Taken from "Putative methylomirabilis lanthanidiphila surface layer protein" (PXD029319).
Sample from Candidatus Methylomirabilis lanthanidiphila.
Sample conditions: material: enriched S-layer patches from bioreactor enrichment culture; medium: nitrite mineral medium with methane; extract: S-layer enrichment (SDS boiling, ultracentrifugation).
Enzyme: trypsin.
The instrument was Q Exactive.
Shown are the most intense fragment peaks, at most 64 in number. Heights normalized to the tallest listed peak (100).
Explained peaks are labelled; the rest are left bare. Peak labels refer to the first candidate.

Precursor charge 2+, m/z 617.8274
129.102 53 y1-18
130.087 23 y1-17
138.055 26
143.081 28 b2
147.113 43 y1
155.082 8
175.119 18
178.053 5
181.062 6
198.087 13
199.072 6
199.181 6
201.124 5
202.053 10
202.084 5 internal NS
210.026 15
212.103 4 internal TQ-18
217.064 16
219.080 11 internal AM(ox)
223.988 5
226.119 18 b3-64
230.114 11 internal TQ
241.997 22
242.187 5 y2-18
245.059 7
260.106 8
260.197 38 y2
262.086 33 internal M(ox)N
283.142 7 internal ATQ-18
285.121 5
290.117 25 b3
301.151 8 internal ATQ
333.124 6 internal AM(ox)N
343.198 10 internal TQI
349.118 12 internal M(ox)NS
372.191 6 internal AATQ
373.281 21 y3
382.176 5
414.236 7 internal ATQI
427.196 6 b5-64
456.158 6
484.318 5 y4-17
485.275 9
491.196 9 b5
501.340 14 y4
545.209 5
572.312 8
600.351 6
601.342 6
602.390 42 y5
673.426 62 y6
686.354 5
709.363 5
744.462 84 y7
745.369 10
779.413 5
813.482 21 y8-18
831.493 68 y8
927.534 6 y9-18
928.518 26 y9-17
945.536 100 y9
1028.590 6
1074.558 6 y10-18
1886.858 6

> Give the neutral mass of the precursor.
1233.640 Da, obtained as 2 × (m/z − 1.00728).

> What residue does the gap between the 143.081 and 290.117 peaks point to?
The observed gap, 147.036, agrees with the residue mass of methionine (M) with oxidation, 147.035.

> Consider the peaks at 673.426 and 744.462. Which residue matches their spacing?
A residue mass of 71.037, that of alanine (A), matches the observed gap of 71.036.

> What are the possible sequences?
* AAM(ox)NSAATQILK (0.99)

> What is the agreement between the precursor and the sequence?
The m/z calculates to 617.8266, so the error is +1.2 ppm.